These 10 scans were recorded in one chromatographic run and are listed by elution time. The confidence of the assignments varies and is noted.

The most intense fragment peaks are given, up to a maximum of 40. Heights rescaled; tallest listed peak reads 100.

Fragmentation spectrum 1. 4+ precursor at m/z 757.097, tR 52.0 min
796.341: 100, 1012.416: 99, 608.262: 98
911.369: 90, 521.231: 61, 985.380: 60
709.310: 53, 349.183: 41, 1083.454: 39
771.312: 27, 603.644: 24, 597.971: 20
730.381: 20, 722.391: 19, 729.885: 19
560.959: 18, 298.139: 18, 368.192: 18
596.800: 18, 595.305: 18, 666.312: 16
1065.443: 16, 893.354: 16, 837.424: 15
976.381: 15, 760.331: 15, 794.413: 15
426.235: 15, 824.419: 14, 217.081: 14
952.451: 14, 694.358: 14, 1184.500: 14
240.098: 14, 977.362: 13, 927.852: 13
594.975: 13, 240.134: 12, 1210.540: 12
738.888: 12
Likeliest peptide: QEKPAEKPAET[Phospho]PVATSPTATDSTSGDSSR [low, 50%]; QEKPAEKPAETPVATS[Phospho]PTATDSTSGDSSR [very low, 35%]; QEKPAEKPAETPVAT[Phospho]SPTATDSTSGDSSR [very low, 5%]
Ions assigned, taking the likeliest candidate:
internal-TD: 217.081
b2-H2O: 240.098
internal-PAE: 298.139
y3: 349.183
b3-H2O: 368.192
internal-EKPA: 426.235
y5: 521.231
y6: 608.262
b6-NH3: 666.312
b13-H3PO4 2+: 694.358
y7: 709.310
b14-H3PO4 2+: 729.885
b14-H3PO4 2+ iso1: 730.381
y8: 796.341
y9-H2O: 893.354
y9: 911.369
y10: 1012.416
y11-H2O: 1065.443
y11: 1083.454
y12: 1184.500

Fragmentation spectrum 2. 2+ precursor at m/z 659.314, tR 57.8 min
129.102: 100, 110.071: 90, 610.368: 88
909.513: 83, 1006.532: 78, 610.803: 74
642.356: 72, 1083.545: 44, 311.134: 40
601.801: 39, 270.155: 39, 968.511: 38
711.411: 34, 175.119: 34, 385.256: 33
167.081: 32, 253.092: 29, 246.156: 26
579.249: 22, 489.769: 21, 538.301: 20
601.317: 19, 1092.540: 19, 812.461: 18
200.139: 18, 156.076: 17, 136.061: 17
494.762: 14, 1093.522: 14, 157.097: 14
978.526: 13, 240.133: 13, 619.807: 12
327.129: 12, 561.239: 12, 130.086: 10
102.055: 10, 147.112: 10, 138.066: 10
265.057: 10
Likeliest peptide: SGPS[Phospho]PTTPQPLR [high, 99%]
Ions assigned:
y1: 175.119
b4-H3PO4: 311.134
y3: 385.256
y9-H3PO4 2+: 489.769
y10-H3PO4 2+: 538.301
y5: 610.368
y6: 711.411
y7: 812.461
y8: 909.513

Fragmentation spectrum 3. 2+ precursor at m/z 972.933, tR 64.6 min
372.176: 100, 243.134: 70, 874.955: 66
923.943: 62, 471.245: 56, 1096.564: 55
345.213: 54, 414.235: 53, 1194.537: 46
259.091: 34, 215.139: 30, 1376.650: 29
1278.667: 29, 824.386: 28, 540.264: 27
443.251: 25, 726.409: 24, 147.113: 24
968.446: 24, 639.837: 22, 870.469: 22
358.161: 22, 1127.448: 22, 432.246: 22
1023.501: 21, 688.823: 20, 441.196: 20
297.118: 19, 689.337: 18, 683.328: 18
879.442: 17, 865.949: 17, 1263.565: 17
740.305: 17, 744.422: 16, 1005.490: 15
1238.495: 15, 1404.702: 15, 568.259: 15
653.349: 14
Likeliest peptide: IEEVLS[Phospho]PEGSPSKS[Phospho]PTK [low, 60%]; IEEVLS[Phospho]PEGSPS[Phospho]KSPTK [very low, 25%]; IEEVLS[Phospho]PEGS[Phospho]PSKSPTK [very low, 10%]
Ions assigned, taking the likeliest candidate:
y1: 147.113
a2: 215.139
b2: 243.134
internal-EE: 259.091
y3: 345.213
internal-EEV: 358.161
b3: 372.176
y4-H3PO4: 414.235
a4: 443.251
b4: 471.245
b6-H3PO4: 653.349
y13-H3PO4 2+: 688.823
y7-H3PO4: 726.409
y7: 824.386
y9-H3PO4: 870.469
b8-H3PO4: 879.442
precursor-H3PO4 2+: 923.943
y9: 968.446
b10-H3PO4: 1023.501
y11-H3PO4: 1096.564
y11: 1194.537
y12-H3PO4: 1263.565
y13-H3PO4: 1376.650

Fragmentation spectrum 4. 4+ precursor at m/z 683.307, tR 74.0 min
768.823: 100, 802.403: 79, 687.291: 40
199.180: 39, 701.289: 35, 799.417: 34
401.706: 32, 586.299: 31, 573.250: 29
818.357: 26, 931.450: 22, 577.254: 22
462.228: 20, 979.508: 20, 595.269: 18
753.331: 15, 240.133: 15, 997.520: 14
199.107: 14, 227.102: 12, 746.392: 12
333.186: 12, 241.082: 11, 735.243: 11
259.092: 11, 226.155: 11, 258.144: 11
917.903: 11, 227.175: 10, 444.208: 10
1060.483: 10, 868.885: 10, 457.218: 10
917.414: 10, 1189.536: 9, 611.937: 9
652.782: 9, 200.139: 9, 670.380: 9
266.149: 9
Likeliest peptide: LLKEGEEPTVYS[Phospho]DEEEPKDESAR [high, 99%]
Ions assigned:
internal-PT: 199.107
a2: 199.180
internal-PK: 226.155
internal-EP: 227.102
b2: 227.175
internal-KE-H2O: 240.133
internal-EE-H2O: 241.082
internal-KE: 258.144
internal-EE: 259.092
y3: 333.186
y7 2+: 401.706
internal-KEGE: 444.208
y8-H2O 2+: 457.218
y4: 462.228
y5: 577.254
y10 2+: 595.269
y11 2+: 652.782
b6: 670.380
y12-H3PO4 2+: 687.291
y13-H3PO4 2+: 768.823
b7: 799.417
y7: 802.403
y14-H3PO4 2+: 818.357
y15-H3PO4 2+: 868.885
y16-H3PO4 2+: 917.414
y8: 931.450
b9-H2O: 979.508
b9: 997.520
y9: 1060.483
y10: 1189.536

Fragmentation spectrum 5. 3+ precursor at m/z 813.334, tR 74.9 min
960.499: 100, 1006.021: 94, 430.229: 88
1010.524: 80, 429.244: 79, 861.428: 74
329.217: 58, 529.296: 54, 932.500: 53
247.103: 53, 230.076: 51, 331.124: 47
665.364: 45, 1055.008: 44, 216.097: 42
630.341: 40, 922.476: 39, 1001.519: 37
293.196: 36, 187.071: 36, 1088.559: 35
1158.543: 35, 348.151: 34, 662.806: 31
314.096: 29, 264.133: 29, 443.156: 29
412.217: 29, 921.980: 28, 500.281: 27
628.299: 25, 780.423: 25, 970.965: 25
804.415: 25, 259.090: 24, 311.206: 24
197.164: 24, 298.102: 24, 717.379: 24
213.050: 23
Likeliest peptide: KVSDVTSSGVQS[Phospho]FDEEEGETNN [fairly high, 90%]
Ions assigned:
y2-NH3: 230.076
y2: 247.103
y3-NH3: 331.124
y3: 348.151
b4-H2O: 412.217
b4: 430.229
b5: 529.296
b6: 630.341
b7: 717.379
b8: 804.415
b9: 861.428
a10: 932.500
b10: 960.499
b11: 1088.559

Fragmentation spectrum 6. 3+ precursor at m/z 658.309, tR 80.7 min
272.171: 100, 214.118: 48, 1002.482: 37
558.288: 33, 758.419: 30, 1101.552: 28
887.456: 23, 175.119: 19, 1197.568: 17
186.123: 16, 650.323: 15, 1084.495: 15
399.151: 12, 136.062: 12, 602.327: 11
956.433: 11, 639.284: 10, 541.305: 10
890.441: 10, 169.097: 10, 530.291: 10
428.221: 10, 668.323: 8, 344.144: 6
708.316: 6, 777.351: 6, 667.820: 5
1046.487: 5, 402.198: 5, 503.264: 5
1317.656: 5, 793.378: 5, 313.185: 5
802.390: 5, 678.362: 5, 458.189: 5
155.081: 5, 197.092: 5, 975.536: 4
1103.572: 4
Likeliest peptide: KGESGVPGEDAGLHLSS[Phospho]PR [fairly high, 95%]
Ions assigned:
internal-PG: 155.081
b2-NH3: 169.097
y1: 175.119
b2: 186.123
y2: 272.171
internal-PGED: 399.151
b4: 402.198
y4-H3PO4: 428.221
a6: 530.291
y5-H3PO4: 541.305
b6: 558.288
y5: 639.284
b14 2+: 667.820
b14 2+ iso1: 668.323
y6-H3PO4: 678.362
y13 2+: 708.316
y15-H2O 2+: 777.351
b17-H3PO4 2+: 802.390
b10: 956.433
b12: 1084.495
b13: 1197.568
y13-H3PO4: 1317.656
Probable second peptide in the scan: VNVDEVGGEALGR, charge 2, m/z 657.84; its peaks: b2 214.118, b3 313.185, y6 602.327, y8 758.419, y9 887.456, y10 1002.482, y11 1101.552

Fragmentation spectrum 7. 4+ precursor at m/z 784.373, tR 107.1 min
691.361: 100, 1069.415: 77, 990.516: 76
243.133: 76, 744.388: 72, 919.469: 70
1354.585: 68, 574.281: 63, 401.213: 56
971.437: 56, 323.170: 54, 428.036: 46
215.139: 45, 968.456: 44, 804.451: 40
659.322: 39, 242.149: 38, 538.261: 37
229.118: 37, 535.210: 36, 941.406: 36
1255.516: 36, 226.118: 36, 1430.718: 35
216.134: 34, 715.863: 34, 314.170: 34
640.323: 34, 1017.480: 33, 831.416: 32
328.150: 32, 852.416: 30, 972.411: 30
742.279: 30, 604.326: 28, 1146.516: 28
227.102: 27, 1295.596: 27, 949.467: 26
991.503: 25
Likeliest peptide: LEAPPSPSLGSGLGTEHLPPQPTESSS[Phospho]PER [very low, 30%]; LEAPPSPSLGSGLGTEHLPPQPTES[Phospho]SSPER [very low, 20%]; LEAPPSPSLGSGLGTEHLPPQPTESS[Phospho]SPER [very low, 10%]
Ions assigned, taking the likeliest candidate:
a2: 215.139
b2: 243.133
b3: 314.170
internal-PPQ: 323.170
internal-PTE: 328.150
y3: 401.213
y9 2+: 535.210
y6: 742.279
y9-H3PO4: 971.437
y9: 1069.415

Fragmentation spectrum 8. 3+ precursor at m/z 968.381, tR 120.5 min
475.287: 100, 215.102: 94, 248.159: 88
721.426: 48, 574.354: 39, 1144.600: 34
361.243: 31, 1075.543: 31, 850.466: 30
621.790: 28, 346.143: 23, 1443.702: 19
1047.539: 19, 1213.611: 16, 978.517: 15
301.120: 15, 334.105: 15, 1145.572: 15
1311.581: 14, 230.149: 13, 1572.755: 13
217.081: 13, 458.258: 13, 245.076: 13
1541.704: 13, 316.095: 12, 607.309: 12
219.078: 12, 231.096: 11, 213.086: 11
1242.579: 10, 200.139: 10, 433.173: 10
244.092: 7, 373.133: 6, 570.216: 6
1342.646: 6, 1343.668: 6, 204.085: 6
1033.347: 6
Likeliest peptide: DVMSDETNNEETES[Phospho]PS[Phospho]QEFVNITK [fairly high, 85%]; DVMSDETNNEET[Phospho]ESPS[Phospho]QEFVNITK [very low, 10%]; DVMSDET[Phospho]NNEETESPS[Phospho]QEFVNITK [very low, 5%]
Ions assigned, taking the likeliest candidate:
internal-ET-H2O: 213.086
b2: 215.102
internal-DE-CO: 217.081
internal-MS: 219.078
y2-H2O: 230.149
internal-ET: 231.096
internal-NE: 244.092
internal-DE: 245.076
y2: 248.159
internal-MSD-H2O: 316.095
internal-MSD: 334.105
b3: 346.143
y3: 361.243
internal-NEE: 373.133
b4: 433.173
y4-NH3: 458.258
y4: 475.287
y5: 574.354
y10 2+: 621.790
y6: 721.426
y7: 850.466
y8: 978.517
y9-H3PO4: 1047.539
y10-H3PO4: 1144.600
y10: 1242.579
y11-H3PO4: 1311.581

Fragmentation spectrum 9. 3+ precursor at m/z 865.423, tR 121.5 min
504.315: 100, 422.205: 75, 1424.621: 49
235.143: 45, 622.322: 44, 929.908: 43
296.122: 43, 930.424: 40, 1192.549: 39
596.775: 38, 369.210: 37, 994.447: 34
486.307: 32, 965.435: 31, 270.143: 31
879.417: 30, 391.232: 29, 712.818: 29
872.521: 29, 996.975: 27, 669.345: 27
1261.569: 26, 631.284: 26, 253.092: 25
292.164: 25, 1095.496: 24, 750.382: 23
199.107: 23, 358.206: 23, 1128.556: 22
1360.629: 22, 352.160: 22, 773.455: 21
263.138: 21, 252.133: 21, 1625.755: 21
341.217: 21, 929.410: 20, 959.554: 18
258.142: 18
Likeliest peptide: VYKLPTAVSLYS[Phospho]PTDEQSIM[Oxidation]QK [high, 99%]
Ions assigned:
internal-PT: 199.107
a2: 235.143
internal-PTA-H2O: 252.133
y2-NH3: 258.142
b2: 263.138
internal-PTA: 270.143
internal-YK: 292.164
y3-CH4SO: 358.206
internal-PTAV: 369.210
b3: 391.232
y3: 422.205
b4-H2O: 486.307
b4: 504.315
y10 2+: 596.775
y5: 622.322
y11-H3PO4 2+: 631.284
y12-H3PO4 2+: 712.818
y6: 750.382
b7: 773.455
b8: 872.521
y7: 879.417
b9: 959.554
y8: 994.447
y18-H3PO4 2+: 996.975
y9: 1095.496
y10-CH4SO: 1128.556
y10: 1192.549
y11-H3PO4: 1261.569
y12-H3PO4: 1424.621

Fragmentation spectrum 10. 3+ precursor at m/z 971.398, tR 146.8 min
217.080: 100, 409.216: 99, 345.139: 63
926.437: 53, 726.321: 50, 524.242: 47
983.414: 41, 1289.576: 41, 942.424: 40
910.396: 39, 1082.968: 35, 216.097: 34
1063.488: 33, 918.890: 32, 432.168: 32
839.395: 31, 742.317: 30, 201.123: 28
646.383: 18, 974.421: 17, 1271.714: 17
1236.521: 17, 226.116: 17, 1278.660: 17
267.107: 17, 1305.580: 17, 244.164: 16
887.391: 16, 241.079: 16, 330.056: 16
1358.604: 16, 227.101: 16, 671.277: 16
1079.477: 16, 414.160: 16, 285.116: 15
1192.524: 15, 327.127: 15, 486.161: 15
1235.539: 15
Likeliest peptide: SEQSSM[Oxidation]SIEFGQES[Phospho]PEHSLAMDFSR [high, 99%]
Ions assigned:
internal-SI: 201.123
internal-QS: 216.097
b2: 217.080
internal-PE: 227.101
internal-EH: 267.107
b3-H2O: 327.127
b3: 345.139
y3: 409.216
b4-H2O: 414.160
b4: 432.168
y4: 524.242
y6: 726.321
y7: 839.395
y16-H3PO4 2+: 910.396
y8: 926.437
y9: 1063.488
y10: 1192.524
y22-H3PO4 2+: 1235.539
y11: 1289.576
y12-H3PO4: 1358.604

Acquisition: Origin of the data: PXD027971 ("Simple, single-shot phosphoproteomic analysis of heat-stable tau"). The study covers Macaca mulatta and Rattus norvegicus. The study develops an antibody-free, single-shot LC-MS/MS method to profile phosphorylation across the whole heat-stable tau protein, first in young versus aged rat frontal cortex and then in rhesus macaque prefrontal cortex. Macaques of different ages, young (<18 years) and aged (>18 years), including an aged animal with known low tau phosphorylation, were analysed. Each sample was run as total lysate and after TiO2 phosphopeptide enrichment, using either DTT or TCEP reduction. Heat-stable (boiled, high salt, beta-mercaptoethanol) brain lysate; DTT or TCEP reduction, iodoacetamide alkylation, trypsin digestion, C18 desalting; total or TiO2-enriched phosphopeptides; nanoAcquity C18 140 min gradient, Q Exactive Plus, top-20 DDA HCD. The sample: material: dorsolateral prefrontal cortex; time: 28.6 years of age; age group: aged; extract: heat-stable fraction, TiO2 phosphopeptide enrichment. The protease here was trypsin.